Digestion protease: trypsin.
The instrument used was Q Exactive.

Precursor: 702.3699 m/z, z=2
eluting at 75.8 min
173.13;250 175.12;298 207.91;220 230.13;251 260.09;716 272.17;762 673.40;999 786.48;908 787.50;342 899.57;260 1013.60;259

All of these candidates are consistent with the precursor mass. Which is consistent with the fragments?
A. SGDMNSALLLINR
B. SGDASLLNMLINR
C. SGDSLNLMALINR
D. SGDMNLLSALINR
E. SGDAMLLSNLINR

Candidate D. b and y ions that find a matching peak: 4 for A, 2 for B, 2 for C, 6 for D and 2 for E.

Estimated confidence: very high
Peaks accounted for: 175.12 -> y_1, 260.09 -> b_3, 673.40 -> y_6, 786.48 -> y_7, 899.57 -> y_8, 1013.60 -> y_9